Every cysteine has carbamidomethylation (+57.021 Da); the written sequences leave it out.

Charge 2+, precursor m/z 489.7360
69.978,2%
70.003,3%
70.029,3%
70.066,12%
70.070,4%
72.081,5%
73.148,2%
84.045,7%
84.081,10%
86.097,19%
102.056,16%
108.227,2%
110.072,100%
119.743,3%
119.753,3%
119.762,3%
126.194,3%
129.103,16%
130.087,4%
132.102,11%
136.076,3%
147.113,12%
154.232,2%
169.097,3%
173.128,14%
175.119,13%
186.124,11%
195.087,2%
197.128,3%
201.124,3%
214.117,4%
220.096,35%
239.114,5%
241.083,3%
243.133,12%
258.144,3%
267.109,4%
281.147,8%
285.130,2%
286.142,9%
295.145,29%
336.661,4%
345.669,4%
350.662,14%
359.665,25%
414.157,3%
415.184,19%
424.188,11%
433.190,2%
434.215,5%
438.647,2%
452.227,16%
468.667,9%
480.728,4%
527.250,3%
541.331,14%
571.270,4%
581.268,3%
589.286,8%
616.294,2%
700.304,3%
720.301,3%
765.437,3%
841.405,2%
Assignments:
ion	m/z
y1	132.102
y4	527.250
y7	841.405
b2	239.114
b4	452.227
b5	589.286
b5^2	295.145
b6^2	359.665
b7^2	424.188
y2-H2O	243.133
b4-H2O	434.215
b5-H2O	571.270
b5-H2O^2	286.142
b6-H2O^2	350.662
b7-H2O^2	415.184
parent-H2O^2	480.728
internal NV-CO	186.124
internal NV	214.117
internal HE	267.109
immonium V	72.081
immonium E-H2O	84.045
immonium L/I	86.097
immonium E	102.056
immonium H	110.072
Putative peptide: HTNVHEEL (confidence 98%)
Molecular formula: C41H63N13O15 | Bond coverage: 6 of 7 | Neutral mass: 977.457 Da | Order not shown by the fragments: N3-V4

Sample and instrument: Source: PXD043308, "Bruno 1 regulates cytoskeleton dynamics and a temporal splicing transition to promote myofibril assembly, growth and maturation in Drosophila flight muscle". Material from Drosophila melanogaster was analysed. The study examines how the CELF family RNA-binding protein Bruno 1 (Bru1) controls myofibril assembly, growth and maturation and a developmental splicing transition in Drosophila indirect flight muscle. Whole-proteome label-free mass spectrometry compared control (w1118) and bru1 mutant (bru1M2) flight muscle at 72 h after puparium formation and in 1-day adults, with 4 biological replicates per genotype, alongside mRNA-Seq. Recorded for this sample: material: flight muscle. Enzyme used for proteolysis: trypsin. Instrument used: Q Exactive HF. Fragmentation used: HCD.